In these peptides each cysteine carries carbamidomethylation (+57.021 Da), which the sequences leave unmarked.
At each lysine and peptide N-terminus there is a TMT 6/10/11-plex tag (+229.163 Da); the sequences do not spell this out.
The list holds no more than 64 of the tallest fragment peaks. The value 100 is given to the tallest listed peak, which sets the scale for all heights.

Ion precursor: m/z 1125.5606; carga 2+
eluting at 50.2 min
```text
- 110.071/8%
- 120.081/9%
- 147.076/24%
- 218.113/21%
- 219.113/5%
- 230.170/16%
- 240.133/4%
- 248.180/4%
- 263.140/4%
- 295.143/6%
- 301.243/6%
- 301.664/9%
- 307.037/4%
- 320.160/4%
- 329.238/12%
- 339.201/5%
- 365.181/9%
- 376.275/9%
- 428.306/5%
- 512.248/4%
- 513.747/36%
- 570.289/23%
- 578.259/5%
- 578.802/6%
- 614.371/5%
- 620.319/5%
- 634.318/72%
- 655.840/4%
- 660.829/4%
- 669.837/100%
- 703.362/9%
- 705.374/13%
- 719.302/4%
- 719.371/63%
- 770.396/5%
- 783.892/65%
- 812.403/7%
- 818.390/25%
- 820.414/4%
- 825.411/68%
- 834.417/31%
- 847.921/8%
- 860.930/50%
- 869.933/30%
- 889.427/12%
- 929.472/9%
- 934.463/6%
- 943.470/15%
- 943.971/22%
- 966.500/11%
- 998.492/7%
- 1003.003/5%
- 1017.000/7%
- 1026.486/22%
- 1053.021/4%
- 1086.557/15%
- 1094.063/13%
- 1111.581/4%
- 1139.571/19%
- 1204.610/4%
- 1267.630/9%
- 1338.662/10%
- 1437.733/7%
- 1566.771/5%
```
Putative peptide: VVCDDAHLQAVETAFFAQ (very high)
Chemical formula: C97[13C]4H153N24[15N]O31S
Calculated monoisotopic mass: 2249.0990 Da
Mass error: +3.4 ppm
Explained intensity: 78%
Bonds covered: 16 of 17
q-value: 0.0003
Protein: LarC family nickel insertion protein (E8L03_17245, A0ABX6NMP7)
Position in protein: 294-311
Taxon: Oceanidesulfovibrio marinus
Specificity: one end was not made by the enzyme
Peak labels:
```text
- 110.071/8% "imm. H"
- 120.081/9% "imm. F"
- 147.076/24% "y1"
- 218.113/21% "y2"
- 219.113/5% "AF internal"
- 230.170/16% "intact tag"
- 240.133/4% "unassigned"
- 248.180/4% "unassigned"
- 263.140/4% "unassigned"
- 295.143/6% "FF internal"
- 301.243/6% "a1"
- 301.664/9% "unassigned"
- 307.037/4% "unassigned"
- 320.160/4% "TAF internal"
- 329.238/12% "b1"
- 339.201/5% "unassigned"
- 365.181/9% "y3"
- 376.275/9% "unassigned"
- 428.306/5% "b2"
- 512.248/4% "y4"
- 513.747/36% "unassigned"
- 570.289/23% "unassigned"
- 578.259/5% "unassigned"
- 578.802/6% "unassigned"
- 614.371/5% "unassigned"
- 620.319/5% "unassigned"
- 634.318/72% "b9(2+)"
- 655.840/4% "unassigned"
- 660.829/4% "b10-18(2+)"
- 669.837/100% "b10(2+)"
- 703.362/9% "b4"
- 705.374/13% "unassigned"
- 719.302/4% "unassigned"
- 719.371/63% "b11(2+)"
- 770.396/5% "unassigned"
- 783.892/65% "b12(2+)"
- 812.403/7% "unassigned"
- 818.390/25% "b5"
- 820.414/4% "unassigned"
- 825.411/68% "b13-18(2+)"
- 834.417/31% "b13(2+)"
- 847.921/8% "unassigned"
- 860.930/50% "b14-18(2+)"
- 869.933/30% "b14(2+)"
- 889.427/12% "b6"
- 929.472/9% "unassigned"
- 934.463/6% "b15-18(2+)"
- 943.470/15% "b15(2+)"
- 943.971/22% "b15(2+) M+1"
- 966.500/11% "unassigned"
- 998.492/7% "a7"
- 1003.003/5% "unassigned"
- 1017.000/7% "b16(2+)"
- 1026.486/22% "b7"
- 1053.021/4% "unassigned"
- 1086.557/15% "unassigned"
- 1094.063/13% "unassigned"
- 1111.581/4% "a8"
- 1139.571/19% "b8"
- 1204.610/4% "unassigned"
- 1267.630/9% "b9"
- 1338.662/10% "b10"
- 1437.733/7% "b11"
- 1566.771/5% "b12"
```

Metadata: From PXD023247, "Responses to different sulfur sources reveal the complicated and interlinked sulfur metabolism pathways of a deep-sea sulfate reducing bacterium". Sample species: Oceanidesulfovibrio marinus. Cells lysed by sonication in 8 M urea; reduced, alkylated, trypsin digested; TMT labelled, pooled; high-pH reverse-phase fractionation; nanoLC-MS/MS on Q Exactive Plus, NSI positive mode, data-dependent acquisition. Sample details: run type: fraction series; strain: CS1; material: cells. The digest was prepared with trypsin. Peptides were fragmented with HCD and the spectra were recorded on Q Exactive Plus.